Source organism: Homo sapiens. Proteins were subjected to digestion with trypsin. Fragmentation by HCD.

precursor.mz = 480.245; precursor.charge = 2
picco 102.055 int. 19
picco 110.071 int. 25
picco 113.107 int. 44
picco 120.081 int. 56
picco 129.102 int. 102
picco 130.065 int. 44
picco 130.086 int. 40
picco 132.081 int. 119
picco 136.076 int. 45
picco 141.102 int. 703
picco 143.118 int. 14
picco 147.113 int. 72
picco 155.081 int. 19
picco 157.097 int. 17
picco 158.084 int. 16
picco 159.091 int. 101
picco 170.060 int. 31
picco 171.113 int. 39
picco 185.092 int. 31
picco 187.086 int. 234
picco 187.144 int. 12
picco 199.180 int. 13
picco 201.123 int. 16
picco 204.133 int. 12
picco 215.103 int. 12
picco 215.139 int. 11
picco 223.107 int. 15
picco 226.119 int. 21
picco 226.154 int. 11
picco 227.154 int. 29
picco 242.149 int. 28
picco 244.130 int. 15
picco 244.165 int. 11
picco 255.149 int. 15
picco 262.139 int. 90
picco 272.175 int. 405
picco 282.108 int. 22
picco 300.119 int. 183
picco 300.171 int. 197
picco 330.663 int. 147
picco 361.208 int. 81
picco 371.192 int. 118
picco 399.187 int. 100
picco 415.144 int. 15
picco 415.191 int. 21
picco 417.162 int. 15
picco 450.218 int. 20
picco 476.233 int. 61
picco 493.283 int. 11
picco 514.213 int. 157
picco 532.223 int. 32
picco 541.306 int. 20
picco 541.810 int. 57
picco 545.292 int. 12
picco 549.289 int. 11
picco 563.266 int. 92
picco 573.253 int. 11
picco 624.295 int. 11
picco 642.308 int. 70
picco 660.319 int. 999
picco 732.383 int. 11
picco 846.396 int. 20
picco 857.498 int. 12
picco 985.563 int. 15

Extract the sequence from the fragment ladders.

Charge 2+ and m/z 480.245 put the neutral mass of the precursor at 958.475 Da.

The y series is read from the C-terminus and starts from water plus a proton (19.018):
y1 147.113: +128.095 = K
y2 262.139: +115.026 = D
y3 361.208: +99.069 = V
y4 476.233: +115.025 = D
y5 563.266: +87.033 = S
y6 660.319: +97.053 = P
y7 846.396: +186.077 = W
Step from the last y ion to MH+: 113.09 = L/I

LWPSDVDK matches; calculated mass 958.476 Da. The mass differences alone cannot distinguish L from I.

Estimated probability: 99%
Interpreted peaks: y(1)-18 at 129.102; y(1)-17 at 130.086; y(1) at 147.113; int(PS-28) at 157.097; Imm-W at 159.091; int(PS) at 185.092; int(DV) at 215.103; y(2)-18 at 244.130; y(2) at 262.139; a(2) at 272.175; int(PSD-18) at 282.108; int(PSD) at 300.119; b(2) at 300.171; y(6)^2 at 330.663; y(3) at 361.208; int(PSDV) at 399.187; y(7)-17^2 at 415.191; int(SDVD) at 417.162; y(4) at 476.233; int(PSDVD) at 514.213; y(5) at 563.266; y(6)-18 at 642.308; y(6) at 660.319; y(7) at 846.396